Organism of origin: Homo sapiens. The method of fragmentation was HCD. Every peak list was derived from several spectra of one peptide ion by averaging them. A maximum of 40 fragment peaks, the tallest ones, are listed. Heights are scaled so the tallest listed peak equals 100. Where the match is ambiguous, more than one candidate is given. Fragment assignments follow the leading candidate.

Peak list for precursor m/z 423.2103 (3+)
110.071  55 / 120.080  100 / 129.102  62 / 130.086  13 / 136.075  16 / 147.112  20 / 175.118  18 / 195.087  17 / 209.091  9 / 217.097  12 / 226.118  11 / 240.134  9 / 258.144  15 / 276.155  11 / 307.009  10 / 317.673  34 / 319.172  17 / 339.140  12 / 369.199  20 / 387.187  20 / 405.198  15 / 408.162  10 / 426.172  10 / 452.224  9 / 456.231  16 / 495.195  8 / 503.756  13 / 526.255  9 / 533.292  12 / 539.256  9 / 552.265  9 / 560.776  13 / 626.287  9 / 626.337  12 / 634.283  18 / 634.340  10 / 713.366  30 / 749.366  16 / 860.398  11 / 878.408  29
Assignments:
- y1, 147.112
- y2, 276.155
- y3, 405.198
- y4, 533.292
- y5, 634.340
- y5^2+, 317.673
- y6, 749.366
- y7, 878.408
- y8^2+, 503.756
- y9^2+, 560.776
- b5, 634.283
- y1-H2O, 129.102
- y1-NH3, 130.086
- y2-H2O, 258.144
- y3-H2O, 387.187
- y7-H2O, 860.398
- imm(F), 120.080
Likeliest peptide: FNKEDTKEEK
Probability correct: 99%
Mods: none
Calculated mass: 1266.6092 Da
Bonds covered: 9 of 9
From protein: Serpin B3 (SERPINB3, P29508)
Organism: Homo sapiens
Residues whose order the peaks leave open: none